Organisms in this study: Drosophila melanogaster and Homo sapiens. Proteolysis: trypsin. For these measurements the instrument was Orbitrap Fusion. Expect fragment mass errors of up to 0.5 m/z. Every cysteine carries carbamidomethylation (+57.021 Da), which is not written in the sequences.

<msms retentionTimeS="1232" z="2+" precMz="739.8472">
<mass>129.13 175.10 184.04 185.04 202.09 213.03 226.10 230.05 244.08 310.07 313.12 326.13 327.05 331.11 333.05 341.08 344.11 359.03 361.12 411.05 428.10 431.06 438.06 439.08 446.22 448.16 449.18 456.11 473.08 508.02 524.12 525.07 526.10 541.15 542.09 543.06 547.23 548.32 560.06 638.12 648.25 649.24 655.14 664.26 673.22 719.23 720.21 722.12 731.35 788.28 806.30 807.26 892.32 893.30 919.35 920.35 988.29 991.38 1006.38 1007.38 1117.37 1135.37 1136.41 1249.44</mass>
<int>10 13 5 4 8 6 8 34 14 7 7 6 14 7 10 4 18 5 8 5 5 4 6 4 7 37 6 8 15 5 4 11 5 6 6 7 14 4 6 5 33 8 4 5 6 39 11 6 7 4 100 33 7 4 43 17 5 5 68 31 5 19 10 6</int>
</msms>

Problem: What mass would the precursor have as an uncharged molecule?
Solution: The expression (m/z − 1.00728) × 2 evaluates to 1477.680 Da.

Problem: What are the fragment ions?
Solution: 175.10 (y1+), 361.12 (y2+), 448.16 (y3+), 547.23 (y4+), 648.25 (y5+), 719.23 (y6+), 806.30 (y7+), 919.35 (y8+), 1006.38 (y9+), 1135.37 (y10+), 1249.44 (y11+), 230.05 (b2+), 344.11 (b3+), 473.08 (b4+), 560.06 (b5+), 673.22 (b6+), 431.06 (y3-NH3+), 788.28 (y7-H2O+), 1117.37 (y10-H2O+), 213.03 (b2-NH3+), 326.13 (b3-H2O+), 327.05 (b3-NH3+), 456.11 (b4-NH3+), 542.09 (b5-H2O+), 543.06 (b5-NH3+), 655.14 (b6-H2O+), 202.09 (a2+), 449.18 (y3+ isotope), 548.32 (y4+ isotope), 649.24 (y5+ isotope), 720.21 (y6+ isotope), 807.26 (y7+ isotope), 920.35 (y8+ isotope), 1007.38 (y9+ isotope), 1136.41 (y10+ isotope)

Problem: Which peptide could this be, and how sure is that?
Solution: NDNESLSATVSWR
P(correct): 99%